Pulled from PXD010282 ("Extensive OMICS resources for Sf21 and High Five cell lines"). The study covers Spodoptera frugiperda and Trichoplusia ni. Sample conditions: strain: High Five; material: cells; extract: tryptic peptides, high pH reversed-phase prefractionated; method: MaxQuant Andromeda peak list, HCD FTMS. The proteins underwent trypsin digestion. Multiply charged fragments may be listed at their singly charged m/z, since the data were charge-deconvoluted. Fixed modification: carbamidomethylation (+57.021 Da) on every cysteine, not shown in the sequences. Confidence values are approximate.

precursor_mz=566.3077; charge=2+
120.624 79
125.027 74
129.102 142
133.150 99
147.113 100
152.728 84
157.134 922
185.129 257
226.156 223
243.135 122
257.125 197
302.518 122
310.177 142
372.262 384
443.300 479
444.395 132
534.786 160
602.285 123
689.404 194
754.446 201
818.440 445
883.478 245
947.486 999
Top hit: ALEEM[Oxidation]VAPKK, probability 0.99
Molecular formula: C49H86N12O16S
Calculated monoisotopic mass: 1130.6005 Da
Error: +0.3 ppm
Bonds covered: 6 of 9
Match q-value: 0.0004
Observed mass: 1130.601 Da
Stretches of unproven order: A1-L2, M5-V6, P8-K9
Peak labels: 147.113 is y_1 | 372.262 is y_3 | 443.300 is y_4 | 689.404 is y_6 | 818.440 is y_7 | 947.486 is y_8 | 185.129 is b_2 | 129.102 is y_1-H2O | 754.446 is y_7-CH4SO | 157.134 is a_2 | 226.156 is int PK | 243.135 is int LE